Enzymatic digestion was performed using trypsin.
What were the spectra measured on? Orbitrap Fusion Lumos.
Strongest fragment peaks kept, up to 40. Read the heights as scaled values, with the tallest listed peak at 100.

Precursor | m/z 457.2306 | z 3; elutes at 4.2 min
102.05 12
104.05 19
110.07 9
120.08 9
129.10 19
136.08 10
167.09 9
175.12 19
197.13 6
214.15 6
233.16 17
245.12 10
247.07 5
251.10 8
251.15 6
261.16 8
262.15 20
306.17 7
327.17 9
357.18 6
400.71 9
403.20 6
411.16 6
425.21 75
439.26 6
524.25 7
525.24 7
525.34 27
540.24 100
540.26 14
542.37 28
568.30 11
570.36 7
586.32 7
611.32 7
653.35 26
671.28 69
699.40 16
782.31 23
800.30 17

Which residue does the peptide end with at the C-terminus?
Arginine (R)

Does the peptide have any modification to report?
No, none to report.

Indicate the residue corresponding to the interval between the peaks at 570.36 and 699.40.
The separation is 129.04, consistent with glutamate (E) at residue mass 129.04.

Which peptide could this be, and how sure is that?
KKAEIEMDYSR (confidence 0.99)

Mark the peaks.
  540.24 y4
  425.21 y3
  671.28 y5
  542.37 a5
  782.31 y6-18
  262.15 y2
  104.05 imm M
  129.10 b2^2
  175.12 y1
  699.40 b6
  102.05 imm E
  245.12 y2-17
  136.08 imm Y
  251.10 int(YS)
  570.36 b5
  439.26 b4-18
  247.07 int(MD)

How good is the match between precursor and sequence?
The calculated value is m/z 457.2309, and the resulting error is -0.6 ppm.

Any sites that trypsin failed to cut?
Count: 2. Location: after K1 and K2.

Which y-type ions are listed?
y1, y2, y3, y4 and y5.